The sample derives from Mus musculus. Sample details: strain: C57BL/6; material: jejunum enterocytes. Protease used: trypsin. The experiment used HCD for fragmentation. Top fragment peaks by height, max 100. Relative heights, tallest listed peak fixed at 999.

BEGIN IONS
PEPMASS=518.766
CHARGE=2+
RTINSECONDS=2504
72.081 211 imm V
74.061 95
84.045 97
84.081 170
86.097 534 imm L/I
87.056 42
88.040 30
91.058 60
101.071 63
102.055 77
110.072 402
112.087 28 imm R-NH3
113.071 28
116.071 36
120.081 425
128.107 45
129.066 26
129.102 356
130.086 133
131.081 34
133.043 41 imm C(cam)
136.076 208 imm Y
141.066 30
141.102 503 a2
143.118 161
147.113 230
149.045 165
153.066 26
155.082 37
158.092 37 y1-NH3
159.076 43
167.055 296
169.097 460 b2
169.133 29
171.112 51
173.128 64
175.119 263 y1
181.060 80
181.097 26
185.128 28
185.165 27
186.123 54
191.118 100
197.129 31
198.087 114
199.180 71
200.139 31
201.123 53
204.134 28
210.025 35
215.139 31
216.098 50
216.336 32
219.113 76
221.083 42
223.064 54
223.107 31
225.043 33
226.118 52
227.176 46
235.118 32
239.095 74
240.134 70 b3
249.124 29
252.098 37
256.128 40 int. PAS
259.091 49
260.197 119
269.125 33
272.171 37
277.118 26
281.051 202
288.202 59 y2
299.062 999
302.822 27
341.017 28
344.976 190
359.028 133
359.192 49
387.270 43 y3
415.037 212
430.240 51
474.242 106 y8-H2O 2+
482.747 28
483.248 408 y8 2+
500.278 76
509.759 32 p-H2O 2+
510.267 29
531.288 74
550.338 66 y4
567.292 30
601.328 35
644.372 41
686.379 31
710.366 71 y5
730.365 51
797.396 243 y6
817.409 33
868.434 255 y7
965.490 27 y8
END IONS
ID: APASC(cam)YVLR
Confidence in the match: 99%
Modifications: carbamidomethylation on C5 | Calculated monoisotopic mass: 1035.5172 Da | Source protein: Cytosolic phospholipase A2 gamma (Pla2g4c, Q64GA5) | Neutral mass: 1035.517 Da | Stretches of unproven order: none